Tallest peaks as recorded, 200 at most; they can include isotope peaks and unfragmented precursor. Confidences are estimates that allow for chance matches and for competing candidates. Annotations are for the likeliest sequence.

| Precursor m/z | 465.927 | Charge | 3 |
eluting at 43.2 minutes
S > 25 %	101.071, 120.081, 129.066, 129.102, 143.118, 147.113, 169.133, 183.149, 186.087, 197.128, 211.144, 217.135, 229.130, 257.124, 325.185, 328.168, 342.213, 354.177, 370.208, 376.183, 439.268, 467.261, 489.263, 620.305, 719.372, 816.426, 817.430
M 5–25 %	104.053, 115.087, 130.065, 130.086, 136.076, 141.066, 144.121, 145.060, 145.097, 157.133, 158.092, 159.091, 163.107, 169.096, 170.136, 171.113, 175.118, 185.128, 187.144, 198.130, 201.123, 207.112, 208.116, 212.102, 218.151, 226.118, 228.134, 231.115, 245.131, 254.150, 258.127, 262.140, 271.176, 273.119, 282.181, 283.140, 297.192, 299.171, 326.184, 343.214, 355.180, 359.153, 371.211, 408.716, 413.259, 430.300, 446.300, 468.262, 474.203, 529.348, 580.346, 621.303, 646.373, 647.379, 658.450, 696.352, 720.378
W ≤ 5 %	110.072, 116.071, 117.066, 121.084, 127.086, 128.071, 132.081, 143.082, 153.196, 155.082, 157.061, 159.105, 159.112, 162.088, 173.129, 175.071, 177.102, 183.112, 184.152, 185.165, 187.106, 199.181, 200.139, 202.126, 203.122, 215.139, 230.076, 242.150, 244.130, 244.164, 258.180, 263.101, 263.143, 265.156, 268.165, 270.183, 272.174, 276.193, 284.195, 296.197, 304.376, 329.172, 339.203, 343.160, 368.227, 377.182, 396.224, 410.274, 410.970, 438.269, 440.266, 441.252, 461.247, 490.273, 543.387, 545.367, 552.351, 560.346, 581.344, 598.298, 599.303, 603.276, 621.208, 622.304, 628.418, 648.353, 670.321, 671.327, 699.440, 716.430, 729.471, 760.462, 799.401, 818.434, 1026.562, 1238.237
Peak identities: 257.124 b4; 620.305 y5; 816.426 y7; 370.208 b5; 342.213 a5; 186.087 b3; 129.102 y1-H2O; 376.183 y3; 229.130 a4; 489.263 y4; 147.113 y1; 719.372 y6; 328.168 int(PVM); 129.066 b2; 101.071 a2; 817.430 y7 13C; 130.086 y1-NH3; 262.140 y2; 621.303 y5 13C; 359.153 y3-NH3; 299.171 int(GGAI); 580.346 b7; 104.053 imm M; 720.378 y6 13C; 371.211 b5 13C; 258.127 b4 13C; 343.214 a5 13C; 474.203 int(MLND); 158.092 a3; 282.181 int(AIP); 408.716 y7(2+); 377.182 y3 13C; 343.160 int(LND); 441.252 int(LPVM); 1026.562 y9; 552.351 a7; 670.321 int(PVMLND); 622.304 y5 13C2; 799.401 y7-NH3; 818.434 y7 13C2; 671.327 int(PVMLND) 13C; 244.130 y2-H2O; 581.344 b7 13C; 339.203 int(GAIP); 603.276 y5-NH3; 263.143 y2 13C; 242.150 int(GAI); 329.172 int(PVM) 13C
Ranked matches:
1. AGGAIPLPVMLNDK (99%)
Mods: none
Calculated monoisotopic mass: 1394.7592 Da
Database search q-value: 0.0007
Order not shown by the fragments: A1-G2, P6-L7

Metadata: The sample originates from Prorocentrum donghaiense. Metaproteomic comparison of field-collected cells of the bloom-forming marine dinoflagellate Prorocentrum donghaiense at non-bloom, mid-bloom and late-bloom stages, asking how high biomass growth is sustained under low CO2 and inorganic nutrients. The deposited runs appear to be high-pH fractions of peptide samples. The enzyme used for digestion was trypsin. Acquisition: HCD on Q Exactive HF.